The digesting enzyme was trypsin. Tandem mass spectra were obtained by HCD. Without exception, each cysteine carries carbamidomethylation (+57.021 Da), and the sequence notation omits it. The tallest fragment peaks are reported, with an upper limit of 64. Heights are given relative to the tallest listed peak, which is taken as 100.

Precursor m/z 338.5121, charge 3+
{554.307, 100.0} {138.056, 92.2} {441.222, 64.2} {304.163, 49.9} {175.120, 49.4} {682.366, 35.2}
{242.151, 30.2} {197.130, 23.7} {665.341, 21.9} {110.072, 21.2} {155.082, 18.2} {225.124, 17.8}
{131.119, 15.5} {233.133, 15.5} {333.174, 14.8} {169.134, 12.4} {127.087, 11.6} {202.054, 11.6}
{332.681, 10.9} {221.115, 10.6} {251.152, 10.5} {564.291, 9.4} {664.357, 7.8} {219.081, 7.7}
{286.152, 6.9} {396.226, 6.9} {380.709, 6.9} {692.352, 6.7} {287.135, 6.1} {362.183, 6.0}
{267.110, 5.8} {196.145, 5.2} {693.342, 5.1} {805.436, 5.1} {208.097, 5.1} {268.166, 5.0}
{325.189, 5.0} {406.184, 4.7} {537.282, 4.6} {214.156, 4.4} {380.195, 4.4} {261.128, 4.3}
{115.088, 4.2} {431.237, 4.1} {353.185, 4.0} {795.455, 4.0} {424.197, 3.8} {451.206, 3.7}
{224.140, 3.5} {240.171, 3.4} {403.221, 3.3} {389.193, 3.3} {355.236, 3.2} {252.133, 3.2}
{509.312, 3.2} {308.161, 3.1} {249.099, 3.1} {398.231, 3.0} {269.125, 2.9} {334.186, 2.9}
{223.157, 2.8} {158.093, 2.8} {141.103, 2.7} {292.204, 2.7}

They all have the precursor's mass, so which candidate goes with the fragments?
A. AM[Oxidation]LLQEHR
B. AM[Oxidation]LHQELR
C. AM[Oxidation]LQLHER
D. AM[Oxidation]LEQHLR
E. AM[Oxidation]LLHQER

Choice C (AM[Oxidation]LQLHER).

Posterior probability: 99%
Annotated peaks: immonium H at 110.07, b2-64 at 155.08, y1-17 at 158.09, y1 at 175.12, internal LQ-28 at 214.16, b2 at 219.08, y3^2 at 221.12, internal LH-28 at 223.16, internal M[Oxidation]L-28 at 233.13, internal LQ at 242.15, internal HE-18 at 249.10, internal LH at 251.15, internal M[Oxidation]L at 261.13, internal HE at 267.11, b3-64 at 268.17, y2-18 at 286.15, y2-17 at 287.14, y2 at 304.16, y5-18^2 at 332.68, y5-17^2 at 333.17, internal LQL at 355.24, internal LHE-18 at 362.18, internal LHE at 380.20, b4-64 at 396.23, y6^2 at 398.23, y3-17 at 424.20, y3 at 441.22, b5-64 at 509.31, y4-17 at 537.28, y4 at 554.31, y5-18 at 664.36, y5-17 at 665.34, y5 at 682.37, b6-18 at 692.35, b6-17 at 693.34, y6 at 795.46